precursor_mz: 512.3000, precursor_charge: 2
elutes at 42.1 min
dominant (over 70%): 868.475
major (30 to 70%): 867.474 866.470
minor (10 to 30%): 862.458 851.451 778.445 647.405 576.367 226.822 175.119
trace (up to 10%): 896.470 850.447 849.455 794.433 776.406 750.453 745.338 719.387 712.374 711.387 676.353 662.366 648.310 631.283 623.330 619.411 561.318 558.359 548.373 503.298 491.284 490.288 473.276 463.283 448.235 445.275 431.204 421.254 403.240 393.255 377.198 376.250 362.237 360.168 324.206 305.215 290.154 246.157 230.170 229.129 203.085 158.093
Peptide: [+304.2071]-GTLAMAR
Confidence: likely, 65%
Also possible: [+304.2071]-GTIAMAR (long shot, 35%)
Peak annotations, assuming the first: 175.119 y1 | 246.157 y2 | 377.198 y3 | 448.235 y4 | 561.318 y5 | 662.366 y6 | 362.237 b1 | 463.283 b2 | 576.367 b3 | 647.405 b4 | 778.445 b5 | 158.093 y1-NH3 | 229.129 y2-NH3 | 360.168 y3-NH3 | 431.204 y4-NH3 | 445.275 b2-H2O | 558.359 b3-H2O | 548.373 a3 | 619.411 a4 | 750.453 a5 | 503.298 p-H2O^2 | 305.215 intact tag

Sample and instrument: The peptides result from digestion with trypsin. The instrument in this experiment was Orbitrap Fusion Lumos.